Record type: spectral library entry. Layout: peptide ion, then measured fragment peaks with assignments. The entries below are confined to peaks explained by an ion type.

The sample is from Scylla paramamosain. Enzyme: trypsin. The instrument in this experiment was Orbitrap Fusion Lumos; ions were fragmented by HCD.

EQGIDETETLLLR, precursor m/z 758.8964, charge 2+
175.119; 999 = y1
1089.578; 925 = y9
974.551; 555 = y8
1259.685; 517 = y11
240.098; 508 = b2-H2O
845.509; 495 = y7
297.119; 464 = b3-H2O
143.118; 370 = internal GI-CO
615.418; 360 = y5
288.203; 321 = y2
956.541; 228 = y8-H2O
102.055; 212 = a1
158.092; 207 = y1-NH3
744.460; 202 = y6
201.123; 184 = internal ID-CO
401.287; 178 = y3
245.077; 175 = internal DE
271.177; 174 = y2-NH3
217.082; 163 = internal DE-CO
230.113; 134 = a2
315.129; 129 = b3
258.108; 127 = b2
286.140; 121 = internal GID
1202.665; 120 = y10
215.139; 114 = internal TL
101.071; 111 = immonium Q
514.372; 107 = y4
1071.565; 105 = y9-H2O
171.113; 102 = internal GI
229.118; 98 = internal ID
Estimated confidence: 0.99

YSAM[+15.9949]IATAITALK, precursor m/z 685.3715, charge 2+
136.076; 999 = immonium Y
129.102; 444 = y1-H2O
304.129; 338 = b3-H2O
233.092; 338 = b2-H2O
788.487; 313 = y8
432.281; 249 = y4
147.113; 212 = y1
717.450; 205 = y7
223.108; 177 = a2
268.165; 174 = internal IAT-H2O
901.571; 150 = y9
260.197; 150 = y2
322.140; 130 = b3
331.234; 122 = y3
251.103; 121 = b2
130.086; 119 = y1-NH3
306.111; 119 = internal SAM[+15.9949]
286.176; 110 = internal IAT
357.213; 109 = internal IATA
545.365; 91 = y5
Estimated confidence: 0.99

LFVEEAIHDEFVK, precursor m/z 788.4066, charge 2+
120.081; 999 = immonium F
233.165; 804 = a2
110.071; 611 = immonium H
261.160; 518 = b2
129.102; 321 = y1-H2O
147.113; 220 = y1
382.136; 167 = internal HDE
130.086; 157 = y1-NH3
774.377; 155 = y6
529.204; 148 = internal HDEF
330.129; 118 = internal EEA
364.125; 114 = internal HDE-H2O
392.145; 88 = internal DEF
246.181; 84 = y2
637.319; 76 = y5
429.197; 71 = internal VEEA
522.292; 67 = y4
366.176; 63 = internal IHD
358.160; 59 = internal VEE
Estimated confidence: 0.99

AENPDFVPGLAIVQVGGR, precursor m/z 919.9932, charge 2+
1067.639; 999 = y11 isotope
1066.636; 819 = y11
339.203; 333 = internal PGLA
120.081; 295 = immonium F
360.155; 278 = internal PDF
175.119; 175 = y1
268.166; 167 = internal PGL
452.286; 151 = internal PGLAI
201.087; 112 = b2
173.092; 92 = a2
327.130; 83 = internal NPD
1165.705; 80 = y12
551.355; 78 = internal PGLAIV
799.478; 72 = y8
615.357; 69 = y6
289.162; 60 = y3
969.585; 58 = y10
1050.615; 55 = y11-NH3 isotope
158.092; 53 = y1-NH3
102.055; 51 = immonium E
315.130; 51 = b3
516.288; 51 = y5
728.441; 49 = y7
242.150; 47 = internal GLA
1049.613; 47 = y11-NH3
388.231; 46 = y4
Estimated confidence: 0.99

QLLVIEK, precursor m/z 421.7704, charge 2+
258.145; 999 = y2-H2O
129.102; 772 = y1-H2O
337.223; 772 = b3-H2O
147.113; 746 = y1
276.155; 675 = y2
436.291; 673 = b4-H2O
224.139; 646 = b2-H2O
389.239; 580 = y3
130.086; 546 = y1-NH3
488.307; 345 = y4
214.155; 343 = a2
102.055; 187 = immonium E
601.391; 178 = y5
338.207; 159 = b3-NH3
101.071; 156 = a1
326.243; 123 = internal LLV
Estimated confidence: 0.99